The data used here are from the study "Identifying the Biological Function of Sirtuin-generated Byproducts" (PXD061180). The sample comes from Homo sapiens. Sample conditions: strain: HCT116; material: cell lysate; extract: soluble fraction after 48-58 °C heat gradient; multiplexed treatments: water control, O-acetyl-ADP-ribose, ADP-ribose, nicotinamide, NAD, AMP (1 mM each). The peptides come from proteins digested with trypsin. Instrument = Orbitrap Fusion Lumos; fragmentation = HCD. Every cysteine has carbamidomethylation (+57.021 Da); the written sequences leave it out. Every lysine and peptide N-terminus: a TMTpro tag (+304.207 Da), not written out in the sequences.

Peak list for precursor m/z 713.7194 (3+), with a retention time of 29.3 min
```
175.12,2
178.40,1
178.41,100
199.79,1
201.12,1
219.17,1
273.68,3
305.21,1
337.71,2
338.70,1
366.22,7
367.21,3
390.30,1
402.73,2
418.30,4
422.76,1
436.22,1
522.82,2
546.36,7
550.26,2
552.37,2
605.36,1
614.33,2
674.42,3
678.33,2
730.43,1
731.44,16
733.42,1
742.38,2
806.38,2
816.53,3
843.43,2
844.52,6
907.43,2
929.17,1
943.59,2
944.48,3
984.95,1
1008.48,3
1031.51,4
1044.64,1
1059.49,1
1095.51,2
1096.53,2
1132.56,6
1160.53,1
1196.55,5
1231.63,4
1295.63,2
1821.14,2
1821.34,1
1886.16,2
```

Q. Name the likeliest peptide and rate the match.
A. LQQGIVTSTTQQM(+15.99)IDR
Confidence: secure, 99%

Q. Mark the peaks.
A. 731.44 [b4], 546.36 [b2], 844.52 [b5], 1132.56 [y10-CH4SO], 1196.55 [y10], 1031.51 [y9-CH4SO], 1231.63 [y11-CH4SO], 418.30 [b1], 674.42 [b3], 944.48 [y8-CH4SO], 816.53 [a5], 1008.48 [y8], 943.59 [b6], 1295.63 [y11], 843.43 [y7-CH4SO], 907.43 [y7], 175.12 [y1], 614.33 [y5-CH4SO], 742.38 [y6-CH4SO], 678.33 [y5], 806.38 [y6], 550.26 [y4], 1095.51 [y9], 305.21 [intact tag], 1044.64 [b7], 390.30 [a1]

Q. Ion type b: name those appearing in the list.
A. b1, b2, b3, b4, b5, b6 and b7.

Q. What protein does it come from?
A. F-actin-uncapping protein LRRC16A (CARMIL1, Q5VZK9), residues 678 to 693.